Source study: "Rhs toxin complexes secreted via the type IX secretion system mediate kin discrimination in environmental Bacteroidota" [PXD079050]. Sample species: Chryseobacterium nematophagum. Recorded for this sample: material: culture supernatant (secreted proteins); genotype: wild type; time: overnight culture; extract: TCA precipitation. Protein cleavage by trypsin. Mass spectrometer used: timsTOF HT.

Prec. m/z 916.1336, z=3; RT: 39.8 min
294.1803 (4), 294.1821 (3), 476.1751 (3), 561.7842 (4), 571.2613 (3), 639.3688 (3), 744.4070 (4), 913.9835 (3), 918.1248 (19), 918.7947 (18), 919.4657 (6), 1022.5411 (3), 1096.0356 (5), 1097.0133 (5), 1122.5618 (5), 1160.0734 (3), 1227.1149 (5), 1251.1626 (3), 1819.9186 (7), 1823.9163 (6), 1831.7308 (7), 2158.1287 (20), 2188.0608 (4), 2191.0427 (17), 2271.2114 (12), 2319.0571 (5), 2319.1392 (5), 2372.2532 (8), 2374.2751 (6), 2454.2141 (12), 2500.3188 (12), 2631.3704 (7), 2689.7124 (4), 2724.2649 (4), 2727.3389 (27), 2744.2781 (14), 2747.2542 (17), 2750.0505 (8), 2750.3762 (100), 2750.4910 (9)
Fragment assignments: 294.1821 (y2 +FK); 1122.5618 (y10); 561.7842 (y10(2+)); 1022.5411 (y18(2+)); 2158.1287 (y19 +N); 2271.2114 (y20 +I); 2372.2532 (y21 +T); 2500.3188 (y22 +Q); 2631.3704 (y23 +M); 476.1751 (b4); 1227.1149 (b22(2+)); 571.2613 (b5-H2O)
Peptide: DMQTINANRPQINKPELSSLSDFK 0.90
Elemental formula: C117H192N34O40S
Calculated monoisotopic mass: 2745.3756 Da
Matched intensity: 21%
Bonds covered: 8 of 23
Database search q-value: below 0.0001
From protein: RHS repeat protein (D1632_05405, A0A3M7LE61)
Precursor neutral mass: 2745.379 Da
Residues the ladder does not order: A7-K14, P15-D22, F23-K24